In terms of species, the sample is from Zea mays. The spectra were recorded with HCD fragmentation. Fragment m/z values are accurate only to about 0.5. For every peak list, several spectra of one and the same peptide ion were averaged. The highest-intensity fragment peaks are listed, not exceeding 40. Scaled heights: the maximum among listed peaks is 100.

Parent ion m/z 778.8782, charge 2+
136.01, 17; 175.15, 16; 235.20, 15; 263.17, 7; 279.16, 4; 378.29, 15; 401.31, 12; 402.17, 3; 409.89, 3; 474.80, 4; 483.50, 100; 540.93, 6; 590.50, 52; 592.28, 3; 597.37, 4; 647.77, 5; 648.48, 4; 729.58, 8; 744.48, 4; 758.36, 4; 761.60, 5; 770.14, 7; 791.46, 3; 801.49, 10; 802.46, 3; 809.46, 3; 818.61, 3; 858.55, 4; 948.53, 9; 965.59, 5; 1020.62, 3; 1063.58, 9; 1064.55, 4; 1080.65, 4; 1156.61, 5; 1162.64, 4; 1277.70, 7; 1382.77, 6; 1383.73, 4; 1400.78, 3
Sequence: VYDVDFGFGRPER (firm, 99%)
Modified residues: none
Formula: C71H101N19O21
Calculated monoisotopic mass: 1555.7419 Da
Backbone bonds with an ion: 9 of 12
Labelled peaks:
483.50	y8^2
590.50	y10^2
136.01	immonium Y
175.15	y1
235.20	a2
378.29	b3
401.31	y3
801.49	y7-NH3
948.53	y8-NH3
1063.58	y9-NH3
729.58	y12^2
770.14	precursor-H2O^2
1277.70	y11-NH3
263.17	b2
1382.77	b12
540.93	y9^2
965.59	y8
761.60	y6
1156.61	b10
597.37	y5-NH3
1383.73	b12 iso1
744.48	y6-NH3
1080.65	y9
1064.55	y9-NH3 iso1
1162.64	y10-NH3
818.61	y7
409.89	y7^2
802.46	y7-NH3 iso1
592.28	b5
402.17	y3 iso1